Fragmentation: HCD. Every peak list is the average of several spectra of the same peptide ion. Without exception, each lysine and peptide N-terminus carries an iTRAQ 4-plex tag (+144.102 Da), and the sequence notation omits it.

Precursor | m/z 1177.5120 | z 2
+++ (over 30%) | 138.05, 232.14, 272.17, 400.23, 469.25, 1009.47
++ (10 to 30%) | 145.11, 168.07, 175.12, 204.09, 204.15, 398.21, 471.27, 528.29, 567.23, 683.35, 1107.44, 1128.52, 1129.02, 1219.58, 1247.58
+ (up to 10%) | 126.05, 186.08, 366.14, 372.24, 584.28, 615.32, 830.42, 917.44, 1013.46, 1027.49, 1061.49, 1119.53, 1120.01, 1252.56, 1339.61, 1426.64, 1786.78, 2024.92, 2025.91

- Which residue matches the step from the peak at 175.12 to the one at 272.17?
  The two peaks differ by 97.05; this matches proline (P), residue mass 97.05.

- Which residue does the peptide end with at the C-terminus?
  It is arginine (R).

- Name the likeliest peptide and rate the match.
  - SPAAGSSQSSGWPNDVDAGS[Phospho]PR [99%]

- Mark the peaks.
  145.11 tag ion; 175.12 y1; 204.15 a1; 232.14 b1; 272.17 y2; 372.24 a3; 398.21 y4-H3PO4; 400.23 b3; 469.25 y5-H3PO4; 471.27 b4; 528.29 b5; 567.23 y5; 584.28 y6-H3PO4; 615.32 b6; 683.35 y7-H3PO4; 830.42 b8; 917.44 b9; 1009.47 y10-H3PO4; 1061.49 b11; 1107.44 y10; 1128.52 precursor-H3PO4(2+); 1129.02 precursor-H3PO4(2+) iso1; 1219.58 a12; 1247.58 b12; 1252.56 y12-H3PO4; 1339.61 y13-H3PO4; 1426.64 y14-H3PO4; 2024.92 y21-H3PO4; 2025.91 y21-H3PO4 iso1

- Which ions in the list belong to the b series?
  b1, b3, b4, b5, b6, b8, b9, b11 and b12.

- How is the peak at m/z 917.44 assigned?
  Peak m/z 917.44 -> b9: the first 9 residues (SPAAGSSQS), charge 1+.

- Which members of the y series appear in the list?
  y1, y2, y5 and y10.